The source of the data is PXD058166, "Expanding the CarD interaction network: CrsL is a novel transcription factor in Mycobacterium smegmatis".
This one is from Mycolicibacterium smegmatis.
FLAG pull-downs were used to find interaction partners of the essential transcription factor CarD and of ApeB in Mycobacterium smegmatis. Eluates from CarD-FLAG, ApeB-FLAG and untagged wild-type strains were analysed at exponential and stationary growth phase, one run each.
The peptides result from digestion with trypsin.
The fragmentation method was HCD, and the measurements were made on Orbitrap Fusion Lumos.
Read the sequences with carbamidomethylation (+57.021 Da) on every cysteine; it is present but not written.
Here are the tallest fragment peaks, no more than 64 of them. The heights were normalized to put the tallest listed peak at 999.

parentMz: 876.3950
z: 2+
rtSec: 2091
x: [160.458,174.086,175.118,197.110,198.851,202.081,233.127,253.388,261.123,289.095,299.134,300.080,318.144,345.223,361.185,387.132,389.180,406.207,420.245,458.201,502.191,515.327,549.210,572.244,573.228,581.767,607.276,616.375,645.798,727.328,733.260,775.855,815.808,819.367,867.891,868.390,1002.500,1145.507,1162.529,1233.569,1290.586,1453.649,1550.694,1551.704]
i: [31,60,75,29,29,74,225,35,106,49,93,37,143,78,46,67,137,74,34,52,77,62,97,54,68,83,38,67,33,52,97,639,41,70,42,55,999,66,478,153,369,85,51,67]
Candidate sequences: {"NSPYGACPECTGLGIR": "99%"}
Formula: C72H114N22O25S2
Theoretical neutral mass: 1750.7767 Da
Precursor mass error: -0.7 ppm
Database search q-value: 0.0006
Species: Mycolicibacterium smegmatis
Peak labels: 1002.500 -> y9, 775.855 -> y14++, 1162.529 -> y10, 1290.586 -> y12, 233.127 -> int(PY-CO), 1233.569 -> y11, 318.144 -> int(PYG), 389.180 -> int(PYGA), 261.123 -> int(PY), 549.210 -> int(PYGAC), 733.260 -> b7-NH3, 299.134 -> b3, 1453.649 -> y13, 581.767 -> y10++, 345.223 -> y3, 502.191 -> b5-NH3, 175.118 -> y1, 202.081 -> b2, 819.367 -> y15++, 573.228 -> b6-NH3, 1551.704 -> y14 iso1, 616.375 -> y6, 387.132 -> int(CPE), 1145.507 -> y10-NH3, 515.327 -> y5, 174.086 -> a2, 572.244 -> b6-H2O, 727.328 -> y13++, 1550.694 -> y14, 289.095 -> int(GAC), 645.798 -> y12++